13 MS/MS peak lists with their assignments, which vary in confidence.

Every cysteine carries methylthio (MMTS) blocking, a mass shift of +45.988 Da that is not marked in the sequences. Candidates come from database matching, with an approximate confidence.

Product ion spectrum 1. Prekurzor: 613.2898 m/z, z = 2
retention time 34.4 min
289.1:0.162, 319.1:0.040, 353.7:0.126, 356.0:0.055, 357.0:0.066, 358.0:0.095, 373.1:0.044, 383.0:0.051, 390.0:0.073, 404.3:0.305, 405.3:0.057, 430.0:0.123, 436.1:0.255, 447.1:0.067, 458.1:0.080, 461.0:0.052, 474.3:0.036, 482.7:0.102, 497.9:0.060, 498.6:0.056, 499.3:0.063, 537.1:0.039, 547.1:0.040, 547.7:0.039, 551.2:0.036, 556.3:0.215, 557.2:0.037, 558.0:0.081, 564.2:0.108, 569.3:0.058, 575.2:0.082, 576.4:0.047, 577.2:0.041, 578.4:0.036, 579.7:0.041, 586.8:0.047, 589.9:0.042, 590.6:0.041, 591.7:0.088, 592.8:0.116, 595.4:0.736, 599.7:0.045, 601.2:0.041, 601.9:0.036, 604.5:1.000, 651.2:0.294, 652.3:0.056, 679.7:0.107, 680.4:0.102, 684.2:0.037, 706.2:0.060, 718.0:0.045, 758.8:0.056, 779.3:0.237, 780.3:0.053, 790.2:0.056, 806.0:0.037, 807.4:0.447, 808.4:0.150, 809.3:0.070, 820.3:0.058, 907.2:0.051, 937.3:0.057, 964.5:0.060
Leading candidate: GGFGQQSQFGGR
Confidence in the match: 0.99
Elemental formula: C52H76N18O17
Identified fragments:
  289.1 y_3
  436.1 y_4
  564.2 y_5
  651.2 y_6
  779.3 y_7
  482.7 y_9++
  556.3 y_10++
  319.1 b_4
  447.1 b_5
  575.2 b_6
  937.3 b_9
  430.0 b_5-NH3
  604.5 precursor-H2O++
  652.3 y_6 isotope
  780.3 y_7 isotope

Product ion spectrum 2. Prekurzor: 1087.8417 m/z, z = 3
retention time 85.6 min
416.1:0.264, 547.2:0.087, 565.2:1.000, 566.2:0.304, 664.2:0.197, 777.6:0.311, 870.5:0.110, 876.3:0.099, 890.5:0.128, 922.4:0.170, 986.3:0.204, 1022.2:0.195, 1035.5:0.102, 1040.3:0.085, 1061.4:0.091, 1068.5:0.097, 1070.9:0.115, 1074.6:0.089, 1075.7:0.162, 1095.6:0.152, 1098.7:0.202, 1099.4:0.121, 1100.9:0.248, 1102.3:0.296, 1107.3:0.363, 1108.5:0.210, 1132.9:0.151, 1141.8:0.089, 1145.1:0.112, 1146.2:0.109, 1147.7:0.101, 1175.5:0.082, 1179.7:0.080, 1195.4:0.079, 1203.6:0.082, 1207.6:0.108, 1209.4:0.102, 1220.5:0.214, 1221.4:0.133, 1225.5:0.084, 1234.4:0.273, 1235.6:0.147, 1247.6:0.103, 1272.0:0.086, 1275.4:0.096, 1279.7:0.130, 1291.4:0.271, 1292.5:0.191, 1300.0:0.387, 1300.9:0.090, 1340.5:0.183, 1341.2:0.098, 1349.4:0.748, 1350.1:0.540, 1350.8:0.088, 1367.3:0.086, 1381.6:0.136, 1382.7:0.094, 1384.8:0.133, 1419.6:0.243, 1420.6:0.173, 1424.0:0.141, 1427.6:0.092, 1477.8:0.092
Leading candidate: NYDGDVQSDILAQGFGSLGLM[Oxidation]TSVLVCPDGK
Confidence in the match: 0.90
Elemental formula: C139H221N35O49S3
Identified fragments:
  416.1 y_4
  876.3 y_8
  1381.6 y_13
  922.4 y_18++
  1107.3 b_10
  1220.5 b_11
  1419.6 b_13
  1099.4 b_21++
  565.2 y_5 or b_5
  664.2 y_6 or b_6
  1300.0 y_25++ or b_25++
  1349.4 y_26++ or b_26++
  1221.4 b_11 isotope
  1382.7 y_13 isotope
  1420.6 b_13 isotope

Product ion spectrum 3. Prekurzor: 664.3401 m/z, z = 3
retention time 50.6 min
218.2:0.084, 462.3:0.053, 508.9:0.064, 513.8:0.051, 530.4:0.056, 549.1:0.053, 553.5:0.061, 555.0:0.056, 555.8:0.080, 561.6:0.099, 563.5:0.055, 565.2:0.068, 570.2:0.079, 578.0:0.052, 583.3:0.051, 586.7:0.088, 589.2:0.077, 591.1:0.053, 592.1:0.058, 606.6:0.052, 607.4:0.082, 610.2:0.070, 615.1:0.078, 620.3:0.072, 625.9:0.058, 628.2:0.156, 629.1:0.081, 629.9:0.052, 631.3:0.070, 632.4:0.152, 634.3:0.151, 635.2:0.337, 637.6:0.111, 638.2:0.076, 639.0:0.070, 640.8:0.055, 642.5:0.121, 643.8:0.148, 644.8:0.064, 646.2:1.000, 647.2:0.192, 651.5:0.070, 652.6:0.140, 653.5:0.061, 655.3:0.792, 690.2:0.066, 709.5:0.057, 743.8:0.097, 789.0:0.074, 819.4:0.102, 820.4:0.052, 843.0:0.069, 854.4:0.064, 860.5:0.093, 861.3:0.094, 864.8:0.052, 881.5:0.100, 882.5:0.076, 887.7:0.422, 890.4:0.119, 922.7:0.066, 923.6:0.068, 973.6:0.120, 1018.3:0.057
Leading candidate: ARFEGEGLLKADELEDAK
Confidence in the match: 0.99
Elemental formula: C86H139N23O31
Identified fragments:
  218.2 y_2
  462.3 y_4
  819.4 y_7
  890.4 y_8
  651.5 y_12++
  860.5 b_8
  973.6 b_9
  586.7 b_11++
  887.7 b_16++
  642.5 y_12-H2O++
  820.4 y_7 isotope

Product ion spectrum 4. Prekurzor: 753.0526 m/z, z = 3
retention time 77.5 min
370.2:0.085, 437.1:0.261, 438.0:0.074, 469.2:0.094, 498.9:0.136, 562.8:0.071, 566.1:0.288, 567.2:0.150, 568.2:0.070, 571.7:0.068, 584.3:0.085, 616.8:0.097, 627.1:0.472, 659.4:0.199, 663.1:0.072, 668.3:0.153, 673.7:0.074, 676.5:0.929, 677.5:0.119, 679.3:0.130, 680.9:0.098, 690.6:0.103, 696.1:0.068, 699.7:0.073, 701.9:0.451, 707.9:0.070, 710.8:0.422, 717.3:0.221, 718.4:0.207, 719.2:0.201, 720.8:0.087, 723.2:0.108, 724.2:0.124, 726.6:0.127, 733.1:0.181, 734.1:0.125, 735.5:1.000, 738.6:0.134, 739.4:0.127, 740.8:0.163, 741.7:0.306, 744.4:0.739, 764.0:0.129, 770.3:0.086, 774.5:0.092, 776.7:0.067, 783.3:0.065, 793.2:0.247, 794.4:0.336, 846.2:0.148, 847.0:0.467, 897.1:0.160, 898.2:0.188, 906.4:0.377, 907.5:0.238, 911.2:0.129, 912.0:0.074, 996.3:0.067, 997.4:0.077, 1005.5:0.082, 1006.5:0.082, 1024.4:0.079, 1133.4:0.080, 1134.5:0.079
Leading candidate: VAAQVDGGAQVQQVLNIECLR
Confidence in the match: 0.99
Elemental formula: C94H161N29O31S2
Identified fragments:
  437.1 y_3
  566.1 y_4
  679.3 y_5
  793.2 y_6
  906.4 y_7
  1005.5 y_8
  1133.4 y_9
  680.9 y_11++
  370.2 b_4
  469.2 b_5
  584.3 b_6
  996.3 b_11
  498.9 b_11++
  562.8 b_12++
  627.1 b_13++
  676.5 b_14++
  733.1 b_15++
  911.2 b_18++
  438.0 y_3 isotope
  907.5 y_7 isotope

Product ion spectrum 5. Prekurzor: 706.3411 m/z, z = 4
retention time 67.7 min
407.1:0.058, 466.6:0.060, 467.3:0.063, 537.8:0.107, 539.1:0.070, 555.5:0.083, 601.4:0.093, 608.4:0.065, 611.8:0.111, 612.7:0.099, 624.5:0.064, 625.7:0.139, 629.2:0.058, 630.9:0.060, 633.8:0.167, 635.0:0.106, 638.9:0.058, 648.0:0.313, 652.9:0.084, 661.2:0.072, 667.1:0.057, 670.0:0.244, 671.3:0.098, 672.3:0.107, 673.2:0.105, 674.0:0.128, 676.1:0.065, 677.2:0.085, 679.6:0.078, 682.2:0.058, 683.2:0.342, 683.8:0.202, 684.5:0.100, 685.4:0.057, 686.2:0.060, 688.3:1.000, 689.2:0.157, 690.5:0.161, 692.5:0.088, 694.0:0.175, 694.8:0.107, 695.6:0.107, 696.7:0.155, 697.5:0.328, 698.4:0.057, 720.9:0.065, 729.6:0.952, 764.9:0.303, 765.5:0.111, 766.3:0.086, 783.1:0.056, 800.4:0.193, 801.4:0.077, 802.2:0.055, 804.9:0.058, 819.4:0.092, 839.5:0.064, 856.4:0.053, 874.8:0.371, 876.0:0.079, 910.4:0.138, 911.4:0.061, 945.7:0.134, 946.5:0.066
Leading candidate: KEGGQYGLVAACAAGGQGHAMIVEAYPK
Confidence in the match: 0.99
Elemental formula: C122H192N34O37S3
Identified fragments:
  407.1 y_3
  819.4 y_7
  729.6 y_14++
  764.9 y_15++
  800.4 y_16++
  874.8 y_17++
  910.4 y_18++
  537.8 b_11++
  648.0 b_13++
  683.2 b_14++

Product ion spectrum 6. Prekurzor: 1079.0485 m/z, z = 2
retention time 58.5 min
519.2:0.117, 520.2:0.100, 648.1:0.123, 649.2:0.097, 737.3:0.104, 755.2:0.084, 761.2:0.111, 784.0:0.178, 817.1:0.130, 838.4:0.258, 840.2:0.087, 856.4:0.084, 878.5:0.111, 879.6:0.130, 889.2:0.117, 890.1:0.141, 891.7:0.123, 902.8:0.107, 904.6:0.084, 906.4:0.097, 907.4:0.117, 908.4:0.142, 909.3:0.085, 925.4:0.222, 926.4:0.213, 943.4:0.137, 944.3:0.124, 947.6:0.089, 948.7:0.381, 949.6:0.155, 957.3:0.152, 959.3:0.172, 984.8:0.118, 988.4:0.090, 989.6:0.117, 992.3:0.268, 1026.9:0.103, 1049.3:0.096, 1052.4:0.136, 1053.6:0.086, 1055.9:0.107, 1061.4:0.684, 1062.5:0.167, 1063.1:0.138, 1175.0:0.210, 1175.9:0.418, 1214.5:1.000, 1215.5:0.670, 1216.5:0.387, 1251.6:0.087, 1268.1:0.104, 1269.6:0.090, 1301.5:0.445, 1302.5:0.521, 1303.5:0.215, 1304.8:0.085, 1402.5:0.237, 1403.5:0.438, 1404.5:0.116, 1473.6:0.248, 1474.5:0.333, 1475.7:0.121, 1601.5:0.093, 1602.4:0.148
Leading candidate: LLESLQATSPEVQLENEEK
Confidence in the match: 0.99
Elemental formula: C92H153N23O36
Identified fragments:
  519.2 y_4
  648.1 y_5
  761.2 y_6
  889.2 y_7
  988.4 y_8
  1214.5 y_10
  1301.5 y_11
  1402.5 y_12
  1473.6 y_13
  1601.5 y_14
  755.2 b_7
  856.4 b_8
  943.4 b_9
  838.4 b_8-H2O
  925.4 b_9-H2O
  1251.6 b_12-NH3
  737.3 b_7-H2O or y_13++
  1215.5 y_10 isotope

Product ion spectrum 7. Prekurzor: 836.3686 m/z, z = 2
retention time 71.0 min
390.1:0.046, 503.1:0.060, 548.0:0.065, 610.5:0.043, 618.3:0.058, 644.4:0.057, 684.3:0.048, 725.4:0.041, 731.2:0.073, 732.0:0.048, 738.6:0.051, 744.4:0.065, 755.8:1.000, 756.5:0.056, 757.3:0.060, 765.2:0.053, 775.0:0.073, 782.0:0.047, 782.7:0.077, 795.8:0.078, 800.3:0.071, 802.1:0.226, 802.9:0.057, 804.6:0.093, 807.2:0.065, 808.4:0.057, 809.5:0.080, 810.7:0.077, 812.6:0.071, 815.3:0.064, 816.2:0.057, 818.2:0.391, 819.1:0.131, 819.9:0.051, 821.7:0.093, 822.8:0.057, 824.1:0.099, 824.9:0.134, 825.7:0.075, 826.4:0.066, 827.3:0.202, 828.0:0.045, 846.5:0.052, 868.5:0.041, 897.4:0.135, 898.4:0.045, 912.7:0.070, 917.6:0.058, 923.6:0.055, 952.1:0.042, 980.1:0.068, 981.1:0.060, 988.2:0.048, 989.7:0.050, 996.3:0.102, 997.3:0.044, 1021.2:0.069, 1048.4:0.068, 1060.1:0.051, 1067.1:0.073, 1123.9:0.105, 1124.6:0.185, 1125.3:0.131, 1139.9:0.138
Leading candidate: LCEGVGAVNVCVSSSR
Confidence in the match: 0.90
Elemental formula: C65H114N20O23S4
Identified fragments:
  684.3 y_6
  897.4 y_8
  996.3 y_9
  1124.6 y_11
  548.0 b_5
  757.3 b_8-H2O
  827.3 precursor-H2O++
  898.4 y_8 isotope
  997.3 y_9 isotope

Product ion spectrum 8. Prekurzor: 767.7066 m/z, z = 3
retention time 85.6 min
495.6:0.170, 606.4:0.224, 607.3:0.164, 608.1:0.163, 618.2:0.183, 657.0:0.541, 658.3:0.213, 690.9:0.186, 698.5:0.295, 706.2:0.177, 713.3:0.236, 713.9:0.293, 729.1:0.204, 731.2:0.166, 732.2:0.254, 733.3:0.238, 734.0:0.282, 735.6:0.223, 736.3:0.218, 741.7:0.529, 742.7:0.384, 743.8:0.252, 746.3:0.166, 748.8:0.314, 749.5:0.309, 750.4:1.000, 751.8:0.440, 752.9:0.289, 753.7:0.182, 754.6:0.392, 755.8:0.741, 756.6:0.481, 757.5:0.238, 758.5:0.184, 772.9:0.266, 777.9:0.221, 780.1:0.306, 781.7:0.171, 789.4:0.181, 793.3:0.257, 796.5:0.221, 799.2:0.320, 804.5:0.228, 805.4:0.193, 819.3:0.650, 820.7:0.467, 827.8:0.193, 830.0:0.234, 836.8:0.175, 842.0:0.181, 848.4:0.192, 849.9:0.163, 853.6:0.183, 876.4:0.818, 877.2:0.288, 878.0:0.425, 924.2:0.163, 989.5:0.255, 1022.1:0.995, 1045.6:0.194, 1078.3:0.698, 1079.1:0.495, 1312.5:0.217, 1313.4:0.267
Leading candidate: IVDDCGGAFTMGVIGGGVFQAIK
Confidence in the match: 0.90
Elemental formula: C101H161N25O30S3
Identified fragments:
  606.4 y_5
  819.3 y_8
  876.4 y_9
  989.5 y_10
  706.2 b_7
  924.2 b_9
  1312.5 b_13
  657.0 b_13++
  713.3 b_14++
  741.7 b_15++
  848.4 b_18++
  1078.3 b_22++

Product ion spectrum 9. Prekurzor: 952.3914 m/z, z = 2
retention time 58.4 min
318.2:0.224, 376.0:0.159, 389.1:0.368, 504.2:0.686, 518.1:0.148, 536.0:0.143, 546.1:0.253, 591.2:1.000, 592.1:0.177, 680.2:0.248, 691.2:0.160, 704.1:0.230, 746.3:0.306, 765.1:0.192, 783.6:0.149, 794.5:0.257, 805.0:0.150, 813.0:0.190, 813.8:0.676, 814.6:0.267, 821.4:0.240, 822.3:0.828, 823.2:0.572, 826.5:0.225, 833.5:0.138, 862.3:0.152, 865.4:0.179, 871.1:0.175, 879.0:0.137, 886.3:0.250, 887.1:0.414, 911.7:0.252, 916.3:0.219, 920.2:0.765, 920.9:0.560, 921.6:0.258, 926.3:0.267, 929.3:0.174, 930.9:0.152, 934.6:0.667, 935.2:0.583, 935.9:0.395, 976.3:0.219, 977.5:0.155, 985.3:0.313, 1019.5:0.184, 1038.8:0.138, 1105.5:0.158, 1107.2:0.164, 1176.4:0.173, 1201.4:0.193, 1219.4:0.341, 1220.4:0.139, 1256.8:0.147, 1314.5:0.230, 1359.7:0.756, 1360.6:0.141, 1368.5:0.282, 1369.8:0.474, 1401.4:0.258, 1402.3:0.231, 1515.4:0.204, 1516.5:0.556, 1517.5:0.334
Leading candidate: FLQM[Oxidation]CNEDDEIDLEK
Confidence in the match: 0.99
Elemental formula: C78H122N18O31S3
Identified fragments:
  504.2 y_4
  746.3 y_6
  976.3 y_8
  1105.5 y_9
  1219.4 y_10
  1368.5 y_11
  822.3 y_13++
  879.0 y_14++
  536.0 b_4
  518.1 b_4-H2O
  389.1 b_3 or y_3
  1515.4 y_12 or b_12
  1220.4 y_10 isotope

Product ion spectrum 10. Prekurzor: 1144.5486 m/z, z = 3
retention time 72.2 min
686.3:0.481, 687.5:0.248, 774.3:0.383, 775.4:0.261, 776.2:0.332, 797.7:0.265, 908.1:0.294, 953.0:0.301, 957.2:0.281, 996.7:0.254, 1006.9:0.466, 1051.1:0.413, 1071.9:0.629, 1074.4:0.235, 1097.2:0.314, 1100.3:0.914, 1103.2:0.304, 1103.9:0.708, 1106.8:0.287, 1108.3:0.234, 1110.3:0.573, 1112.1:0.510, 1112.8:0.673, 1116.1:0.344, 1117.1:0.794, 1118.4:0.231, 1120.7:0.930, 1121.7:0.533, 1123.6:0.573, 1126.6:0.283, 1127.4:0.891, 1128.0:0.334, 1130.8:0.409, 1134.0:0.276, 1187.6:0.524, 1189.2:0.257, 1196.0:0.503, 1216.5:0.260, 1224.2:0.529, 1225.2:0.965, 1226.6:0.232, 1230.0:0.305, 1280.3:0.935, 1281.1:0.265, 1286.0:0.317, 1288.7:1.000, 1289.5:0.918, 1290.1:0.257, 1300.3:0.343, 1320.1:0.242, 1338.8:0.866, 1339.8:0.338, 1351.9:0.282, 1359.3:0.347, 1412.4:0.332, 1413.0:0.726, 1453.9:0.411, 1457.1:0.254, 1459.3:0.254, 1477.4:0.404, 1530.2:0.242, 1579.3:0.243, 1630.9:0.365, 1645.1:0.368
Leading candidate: no reliable match

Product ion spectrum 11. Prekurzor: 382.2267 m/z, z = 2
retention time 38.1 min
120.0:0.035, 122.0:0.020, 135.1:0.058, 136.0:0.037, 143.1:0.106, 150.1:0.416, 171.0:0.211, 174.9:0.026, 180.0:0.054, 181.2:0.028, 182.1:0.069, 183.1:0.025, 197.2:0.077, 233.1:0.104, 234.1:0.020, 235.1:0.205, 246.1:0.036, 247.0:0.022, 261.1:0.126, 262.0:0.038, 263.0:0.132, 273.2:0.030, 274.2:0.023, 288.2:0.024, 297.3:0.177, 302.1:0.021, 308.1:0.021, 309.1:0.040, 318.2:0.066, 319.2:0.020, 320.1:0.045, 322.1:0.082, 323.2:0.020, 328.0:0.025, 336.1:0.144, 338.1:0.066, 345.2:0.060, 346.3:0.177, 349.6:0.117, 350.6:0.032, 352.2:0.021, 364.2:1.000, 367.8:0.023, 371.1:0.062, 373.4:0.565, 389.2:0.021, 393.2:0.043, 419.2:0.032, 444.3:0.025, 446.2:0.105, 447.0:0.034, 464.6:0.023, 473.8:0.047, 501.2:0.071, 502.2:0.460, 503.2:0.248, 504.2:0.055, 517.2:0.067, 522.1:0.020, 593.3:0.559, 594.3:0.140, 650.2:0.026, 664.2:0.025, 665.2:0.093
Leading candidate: VAFTVAR
Confidence in the match: 0.85
Elemental formula: C35H58N10O9
Identified fragments:
  174.9 y_1
  246.1 y_2
  345.2 y_3
  446.2 y_4
  593.3 y_5
  297.3 y_5++
  171.0 b_2
  318.2 b_3
  419.2 b_4
  143.1 a_2
  373.4 precursor-H2O++
  120.0 F immonium
  447.0 y_4 isotope
  594.3 y_5 isotope

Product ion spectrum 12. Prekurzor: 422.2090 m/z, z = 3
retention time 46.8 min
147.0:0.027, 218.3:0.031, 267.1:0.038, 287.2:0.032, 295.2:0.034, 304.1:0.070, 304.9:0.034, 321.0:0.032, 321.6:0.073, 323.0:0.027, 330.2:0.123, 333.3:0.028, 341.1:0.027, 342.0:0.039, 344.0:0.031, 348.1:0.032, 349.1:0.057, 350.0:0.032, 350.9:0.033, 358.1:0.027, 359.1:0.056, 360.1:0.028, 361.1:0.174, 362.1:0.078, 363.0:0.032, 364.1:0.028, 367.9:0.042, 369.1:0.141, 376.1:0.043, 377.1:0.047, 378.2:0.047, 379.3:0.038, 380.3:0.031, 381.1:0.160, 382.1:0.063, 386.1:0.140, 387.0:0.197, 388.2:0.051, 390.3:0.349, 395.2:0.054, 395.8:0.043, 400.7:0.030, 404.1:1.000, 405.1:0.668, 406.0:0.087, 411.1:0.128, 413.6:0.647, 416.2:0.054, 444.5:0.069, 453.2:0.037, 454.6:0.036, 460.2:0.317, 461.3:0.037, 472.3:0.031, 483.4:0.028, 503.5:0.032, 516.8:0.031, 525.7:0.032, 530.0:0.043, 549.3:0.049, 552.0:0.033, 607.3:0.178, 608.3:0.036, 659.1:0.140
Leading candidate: no reliable match

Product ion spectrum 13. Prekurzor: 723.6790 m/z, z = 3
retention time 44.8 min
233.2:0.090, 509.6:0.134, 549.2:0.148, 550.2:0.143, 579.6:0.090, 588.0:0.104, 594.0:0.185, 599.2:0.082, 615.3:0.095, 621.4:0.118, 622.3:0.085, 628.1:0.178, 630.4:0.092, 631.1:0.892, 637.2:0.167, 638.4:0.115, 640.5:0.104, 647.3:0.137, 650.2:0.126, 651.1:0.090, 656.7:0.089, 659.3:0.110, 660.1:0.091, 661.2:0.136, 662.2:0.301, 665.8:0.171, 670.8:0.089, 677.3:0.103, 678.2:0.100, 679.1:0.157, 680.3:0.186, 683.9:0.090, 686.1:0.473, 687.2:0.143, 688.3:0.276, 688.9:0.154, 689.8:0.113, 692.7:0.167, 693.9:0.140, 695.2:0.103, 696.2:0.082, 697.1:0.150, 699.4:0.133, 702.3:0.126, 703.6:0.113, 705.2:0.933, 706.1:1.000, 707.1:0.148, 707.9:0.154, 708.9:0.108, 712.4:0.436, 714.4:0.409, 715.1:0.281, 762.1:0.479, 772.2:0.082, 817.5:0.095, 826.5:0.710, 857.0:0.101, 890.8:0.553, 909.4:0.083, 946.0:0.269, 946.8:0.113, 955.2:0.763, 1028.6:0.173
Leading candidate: IFEKEFDLENNESENRR
Confidence in the match: 0.99
Elemental formula: C92H141N27O34
Identified fragments:
  661.2 y_5
  631.1 y_10++
  688.3 y_11++
  762.1 y_12++
  826.5 y_13++
  890.8 y_14++
  955.2 y_15++
  1028.6 y_16++
  686.1 y_16+++
  647.3 b_5
  909.4 b_7
  233.2 a_2

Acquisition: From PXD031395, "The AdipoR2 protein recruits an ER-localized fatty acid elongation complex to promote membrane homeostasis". Species in the dataset: Caenorhabditis elegans and Homo sapiens. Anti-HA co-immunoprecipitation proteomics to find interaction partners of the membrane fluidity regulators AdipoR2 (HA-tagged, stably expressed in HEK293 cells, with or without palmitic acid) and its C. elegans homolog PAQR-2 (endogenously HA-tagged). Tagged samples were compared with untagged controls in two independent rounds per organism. Digestion was done with trypsin. The peptide ions were fragmented by CID. Fragment masses are of low resolution, good to about 0.5 m/z.